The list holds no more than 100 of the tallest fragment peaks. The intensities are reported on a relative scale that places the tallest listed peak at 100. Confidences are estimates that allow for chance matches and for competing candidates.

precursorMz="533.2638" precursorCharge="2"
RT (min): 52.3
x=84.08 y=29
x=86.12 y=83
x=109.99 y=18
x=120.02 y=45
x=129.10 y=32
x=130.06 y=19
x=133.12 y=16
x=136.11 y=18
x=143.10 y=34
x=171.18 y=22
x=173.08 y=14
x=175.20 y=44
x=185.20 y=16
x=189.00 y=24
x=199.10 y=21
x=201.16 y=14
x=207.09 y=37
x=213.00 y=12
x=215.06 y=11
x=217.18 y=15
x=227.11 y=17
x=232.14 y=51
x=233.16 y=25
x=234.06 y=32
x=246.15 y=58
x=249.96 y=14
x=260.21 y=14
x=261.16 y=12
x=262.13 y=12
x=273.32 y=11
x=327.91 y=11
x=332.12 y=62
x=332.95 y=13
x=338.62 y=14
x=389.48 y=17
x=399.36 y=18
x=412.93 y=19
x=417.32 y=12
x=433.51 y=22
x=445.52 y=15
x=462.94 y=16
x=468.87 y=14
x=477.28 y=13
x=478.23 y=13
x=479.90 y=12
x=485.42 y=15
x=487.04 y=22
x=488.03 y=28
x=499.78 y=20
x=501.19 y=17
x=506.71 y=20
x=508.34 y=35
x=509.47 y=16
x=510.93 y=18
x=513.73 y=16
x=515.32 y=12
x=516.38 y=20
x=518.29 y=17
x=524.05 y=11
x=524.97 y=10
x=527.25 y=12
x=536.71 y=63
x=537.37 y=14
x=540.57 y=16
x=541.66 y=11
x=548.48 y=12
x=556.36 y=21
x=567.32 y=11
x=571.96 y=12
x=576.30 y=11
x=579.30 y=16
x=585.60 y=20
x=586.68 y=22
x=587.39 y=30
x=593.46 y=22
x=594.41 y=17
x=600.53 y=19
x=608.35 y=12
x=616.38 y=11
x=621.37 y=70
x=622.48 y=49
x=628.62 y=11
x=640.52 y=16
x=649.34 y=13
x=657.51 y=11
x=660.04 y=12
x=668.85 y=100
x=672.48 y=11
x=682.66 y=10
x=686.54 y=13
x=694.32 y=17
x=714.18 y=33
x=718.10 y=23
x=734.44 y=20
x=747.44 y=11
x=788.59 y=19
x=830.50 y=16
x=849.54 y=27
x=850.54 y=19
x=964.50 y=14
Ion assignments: 86.12 imm(L/I); 120.02 imm(F); 175.20 y1; 199.10 b2-H2O; 217.18 b2; 246.15 y2; 332.12 b3; 508.34 y4; 509.47 y4 isotope; 621.37 y5; 734.44 y6; 849.54 y7; 850.54 y7 isotope; 964.50 y8
Ranked matches:
#1 TDDIIFDAR (high, 99%)
Modifications: none
Formula: C46H72N12O17
Precursor mass error: -0.7 ppm
Explained intensity: 24%
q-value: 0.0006

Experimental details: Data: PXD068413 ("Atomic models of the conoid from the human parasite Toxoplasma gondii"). Sample species: Toxoplasma gondii. Protease for the digest: trypsin. The peptides were measured on Orbitrap Eclipse. MS2 resolution: low (0.5 m/z tolerance).